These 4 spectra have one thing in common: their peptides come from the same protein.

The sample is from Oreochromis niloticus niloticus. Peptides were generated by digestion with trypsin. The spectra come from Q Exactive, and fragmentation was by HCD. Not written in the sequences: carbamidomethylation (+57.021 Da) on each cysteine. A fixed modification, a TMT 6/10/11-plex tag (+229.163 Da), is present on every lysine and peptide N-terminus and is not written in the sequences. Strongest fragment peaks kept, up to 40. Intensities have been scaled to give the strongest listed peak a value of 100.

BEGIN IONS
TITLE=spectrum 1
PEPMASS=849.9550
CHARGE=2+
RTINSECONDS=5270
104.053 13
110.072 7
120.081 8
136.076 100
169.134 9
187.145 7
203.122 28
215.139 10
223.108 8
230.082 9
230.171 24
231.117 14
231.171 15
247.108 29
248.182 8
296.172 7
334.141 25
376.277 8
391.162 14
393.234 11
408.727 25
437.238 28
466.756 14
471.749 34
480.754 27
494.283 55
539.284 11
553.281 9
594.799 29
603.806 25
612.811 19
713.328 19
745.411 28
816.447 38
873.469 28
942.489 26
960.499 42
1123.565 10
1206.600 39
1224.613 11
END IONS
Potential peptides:
  YTPPGAGSYTIMVL	99%
Fragment assignments:
231.171,y2
393.234,b1
494.283,b2
745.411,b5
816.447,b6
873.469,b7
960.499,b8
1123.565,b9
1224.613,b10
942.489,b8-H2O
1206.600,b10-H2O
187.145,int(TI-CO)
203.122,int(MV-CO)
215.139,int(TI)
231.117,int(MV)
104.053,imm(M)
136.076,imm(Y)
230.171,whole tag

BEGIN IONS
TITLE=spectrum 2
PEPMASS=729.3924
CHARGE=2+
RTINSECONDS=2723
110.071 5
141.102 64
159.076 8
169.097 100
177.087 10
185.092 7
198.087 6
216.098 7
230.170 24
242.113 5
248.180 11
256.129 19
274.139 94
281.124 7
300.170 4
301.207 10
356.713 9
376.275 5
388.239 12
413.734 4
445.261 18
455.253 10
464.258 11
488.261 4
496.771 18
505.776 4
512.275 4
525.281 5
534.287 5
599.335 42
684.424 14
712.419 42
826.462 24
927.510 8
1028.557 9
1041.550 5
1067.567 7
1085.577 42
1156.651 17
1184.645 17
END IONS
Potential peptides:
  ASGPGLNTTGVPAS	99%
Fragment assignments:
177.087,y2
274.139,y3
301.207,b1
388.239,b2
445.261,b3
599.335,b5
712.419,b6
826.462,b7
927.510,b8
1028.557,b9
1085.577,b10
1184.645,b11
159.076,y2-H2O
256.129,y3-H2O
1067.567,b10-H2O
684.424,a6
1156.651,a11
141.102,int(PA-CO)
169.097,int(PA)
198.087,int(NT-H2O)
216.098,int(NT)
242.113,int(SGP)
230.170,whole tag

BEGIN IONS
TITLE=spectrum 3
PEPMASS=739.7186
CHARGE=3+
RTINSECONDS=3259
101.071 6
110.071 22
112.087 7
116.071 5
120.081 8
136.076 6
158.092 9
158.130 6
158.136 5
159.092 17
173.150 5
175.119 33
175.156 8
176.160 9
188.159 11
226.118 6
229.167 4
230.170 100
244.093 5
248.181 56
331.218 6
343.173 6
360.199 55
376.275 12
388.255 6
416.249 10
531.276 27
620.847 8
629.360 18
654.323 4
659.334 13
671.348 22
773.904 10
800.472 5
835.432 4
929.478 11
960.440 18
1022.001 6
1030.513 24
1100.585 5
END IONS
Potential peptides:
  WDQWDQTKPVDNAR	99%
Fragment assignments:
175.119,y1
360.199,y3
671.348,y6
629.360,y9^2
416.249,b1
531.276,b2
659.334,b3
960.440,b5
773.904,b8^2
929.478,b11^2
158.092,y1-NH3
343.173,y3-NH3
654.323,y6-NH3
620.847,y9-NH3^2
835.432,y12-NH3^2
388.255,a1
244.093,int(DQ)
101.071,imm(Q)
112.087,imm(R-NH3)
159.092,imm(W)
230.170,whole tag

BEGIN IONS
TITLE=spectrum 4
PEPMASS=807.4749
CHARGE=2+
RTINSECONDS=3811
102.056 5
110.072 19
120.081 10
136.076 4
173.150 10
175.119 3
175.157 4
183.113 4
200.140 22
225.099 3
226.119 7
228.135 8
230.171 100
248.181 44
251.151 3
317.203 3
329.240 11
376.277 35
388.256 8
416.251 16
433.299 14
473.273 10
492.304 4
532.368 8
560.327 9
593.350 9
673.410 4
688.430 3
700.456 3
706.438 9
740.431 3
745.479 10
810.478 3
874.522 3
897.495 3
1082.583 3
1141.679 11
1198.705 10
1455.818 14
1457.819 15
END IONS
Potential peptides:
  WGPGLEGGVVGK	99%
Fragment assignments:
376.277,y1
433.299,y2
532.368,y3
745.479,y6
874.522,y7
1141.679,y10
1198.705,y11
416.251,b1
473.273,b2
740.431,b5
1082.583,b9
388.256,a1
102.056,imm(E)
230.171,whole tag

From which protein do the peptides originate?
Filamin A (flna, I3KN85).